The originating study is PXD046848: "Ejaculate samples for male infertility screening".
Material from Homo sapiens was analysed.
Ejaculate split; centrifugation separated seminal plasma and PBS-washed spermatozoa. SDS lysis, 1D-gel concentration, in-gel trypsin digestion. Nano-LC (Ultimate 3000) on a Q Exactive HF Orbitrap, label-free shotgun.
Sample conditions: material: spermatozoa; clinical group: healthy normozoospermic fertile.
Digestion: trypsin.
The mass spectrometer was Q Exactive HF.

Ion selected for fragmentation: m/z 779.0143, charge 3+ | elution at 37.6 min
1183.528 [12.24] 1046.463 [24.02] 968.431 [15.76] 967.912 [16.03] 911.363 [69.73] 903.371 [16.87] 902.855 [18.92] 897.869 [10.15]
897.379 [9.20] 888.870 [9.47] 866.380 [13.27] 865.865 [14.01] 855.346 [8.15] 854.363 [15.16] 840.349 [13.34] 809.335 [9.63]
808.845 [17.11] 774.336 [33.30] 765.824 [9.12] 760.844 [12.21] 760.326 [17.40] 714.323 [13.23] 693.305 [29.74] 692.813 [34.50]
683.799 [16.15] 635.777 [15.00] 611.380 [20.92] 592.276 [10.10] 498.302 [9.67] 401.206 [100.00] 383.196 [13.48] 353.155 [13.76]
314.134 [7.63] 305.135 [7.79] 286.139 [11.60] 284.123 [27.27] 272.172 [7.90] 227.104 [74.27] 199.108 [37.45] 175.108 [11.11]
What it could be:
1. RVELIC(+57.02)C(+57.02)DHSNYC(+57.02)NLPEGV [0.99]
PTMs: carbamidomethylation on C6, carbamidomethylation on C7 and carbamidomethylation on C13 | Molecular formula: C96H151N29O33S3 | Mass error: +0.8 ppm | Intensity explained: 57% | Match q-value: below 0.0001 | Organism: Homo sapiens
Identified fragments:
401.206  y_4
911.363  b_14^2
692.813  b_11^2
774.336  b_12^2
284.123  PEG internal
1046.463  b_8
611.380  b_5
902.855  b_14-NH3^2
683.799  b_11-H2O^2
967.912  b_15^2
854.363  b_13^2
635.777  b_10^2
383.196  y_4-H2O
1183.528  b_9
286.139  y_3-H2O
175.108  y_2
592.276  b_9^2
498.302  b_4
765.824  b_12-NH3^2